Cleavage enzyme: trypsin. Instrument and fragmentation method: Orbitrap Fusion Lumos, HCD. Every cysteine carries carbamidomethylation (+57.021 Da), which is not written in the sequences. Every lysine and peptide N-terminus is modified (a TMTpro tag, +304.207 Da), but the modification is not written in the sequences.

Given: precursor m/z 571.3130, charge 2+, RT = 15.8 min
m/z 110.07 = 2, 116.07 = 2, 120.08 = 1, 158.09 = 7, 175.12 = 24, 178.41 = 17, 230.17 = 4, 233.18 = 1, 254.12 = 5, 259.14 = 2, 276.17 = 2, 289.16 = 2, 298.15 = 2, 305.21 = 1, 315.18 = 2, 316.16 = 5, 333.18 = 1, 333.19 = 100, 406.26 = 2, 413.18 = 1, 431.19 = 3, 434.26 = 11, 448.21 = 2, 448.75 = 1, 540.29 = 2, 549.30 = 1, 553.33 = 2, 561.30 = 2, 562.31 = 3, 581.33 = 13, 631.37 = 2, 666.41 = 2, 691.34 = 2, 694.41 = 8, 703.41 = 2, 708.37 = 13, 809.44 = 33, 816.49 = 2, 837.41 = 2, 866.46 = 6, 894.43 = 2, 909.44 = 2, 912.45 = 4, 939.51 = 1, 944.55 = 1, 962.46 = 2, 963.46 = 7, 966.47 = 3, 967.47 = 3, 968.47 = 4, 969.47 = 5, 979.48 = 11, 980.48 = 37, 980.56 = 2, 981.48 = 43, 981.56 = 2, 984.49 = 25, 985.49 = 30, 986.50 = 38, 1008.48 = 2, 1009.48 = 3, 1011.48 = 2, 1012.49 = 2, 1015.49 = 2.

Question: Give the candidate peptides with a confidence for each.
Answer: EFLDGTR
ID confidence: secure

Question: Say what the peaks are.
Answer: [(175.12, "y1"), (276.17, "y2"), (333.19, "y3"), (448.21, "y4"), (561.30, "y5"), (708.37, "y6"), (434.26, "b1"), (581.33, "b2"), (694.41, "b3"), (809.44, "b4"), (866.46, "b5"), (158.09, "y1-17"), (259.14, "y2-17"), (315.18, "y3-18"), (316.16, "y3-17"), (431.19, "y4-17"), (691.34, "y6-17"), (406.26, "a1"), (553.33, "a2"), (666.41, "a3"), (562.31, "precursor-18^2+"), (120.08, "immonium F"), (305.21, "tag ion")]

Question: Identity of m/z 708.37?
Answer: The peak at m/z 708.37 is assigned to y6, which represents the last 6 residues (FLDGTR), charge 1+.

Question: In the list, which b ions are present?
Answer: b1, b2, b3, b4 and b5.